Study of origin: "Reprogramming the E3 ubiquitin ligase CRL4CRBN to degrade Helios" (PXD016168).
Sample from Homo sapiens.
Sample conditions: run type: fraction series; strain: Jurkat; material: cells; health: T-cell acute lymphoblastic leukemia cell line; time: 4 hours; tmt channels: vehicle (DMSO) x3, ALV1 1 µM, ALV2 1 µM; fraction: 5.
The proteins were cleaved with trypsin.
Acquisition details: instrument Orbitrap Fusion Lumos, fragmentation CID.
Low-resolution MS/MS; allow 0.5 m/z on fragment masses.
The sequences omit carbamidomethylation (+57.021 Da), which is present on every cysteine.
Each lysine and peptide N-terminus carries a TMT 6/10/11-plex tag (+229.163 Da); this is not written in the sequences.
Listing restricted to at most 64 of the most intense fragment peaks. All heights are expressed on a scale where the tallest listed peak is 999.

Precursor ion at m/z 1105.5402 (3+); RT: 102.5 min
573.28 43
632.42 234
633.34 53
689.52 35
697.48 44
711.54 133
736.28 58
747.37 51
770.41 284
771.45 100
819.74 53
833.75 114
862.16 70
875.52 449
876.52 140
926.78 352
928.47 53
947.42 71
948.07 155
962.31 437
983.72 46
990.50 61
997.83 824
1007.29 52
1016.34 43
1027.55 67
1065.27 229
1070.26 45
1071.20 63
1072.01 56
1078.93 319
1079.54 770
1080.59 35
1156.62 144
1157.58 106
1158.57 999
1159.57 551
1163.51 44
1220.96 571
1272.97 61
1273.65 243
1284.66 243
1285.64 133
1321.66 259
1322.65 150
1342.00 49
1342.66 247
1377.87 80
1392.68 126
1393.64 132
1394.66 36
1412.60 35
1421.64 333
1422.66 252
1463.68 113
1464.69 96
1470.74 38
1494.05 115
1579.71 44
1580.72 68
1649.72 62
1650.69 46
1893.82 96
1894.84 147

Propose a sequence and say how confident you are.
VYYDGTVEQHPFGEAAYPADGADAGQK (confidence 99%)

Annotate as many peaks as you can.
* 632.42 = y4
* 633.34 = y4 isotope
* 711.54 = b10 2+
* 747.37 = y5
* 770.41 = b4
* 771.45 = b4 isotope
* 833.75 = b12 2+
* 862.16 = b13 2+
* 875.52 = y7
* 876.52 = y7 isotope
* 926.78 = b14 2+
* 928.47 = b6
* 947.42 = y17 2+
* 962.31 = b15 2+
* 990.50 = y8
* 997.83 = b16 2+
* 1027.55 = b7
* 1071.20 = y19-H2O 2+
* 1078.93 = b17 2+
* 1156.62 = b8
* 1157.58 = b8 isotope
* 1158.57 = y10
* 1159.57 = y10 isotope
* 1220.96 = b20 2+
* 1284.66 = b9 or b22 2+
* 1321.66 = y11
* 1322.65 = y11 isotope
* 1342.00 = b23 2+
* 1377.87 = b24 2+
* 1392.68 = y12
* 1393.64 = a10
* 1421.64 = b10
* 1422.66 = b10 isotope
* 1463.68 = y13
* 1464.69 = y13 isotope
* 1494.05 = y26 2+
* 1649.72 = y15
* 1650.69 = y15 isotope
* 1893.82 = y17

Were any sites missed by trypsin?
No site was missed.

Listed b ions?
b4, b6, b7, b8, b10, b12, b13, b14, b15, b16, b17, b20, b23 and b24.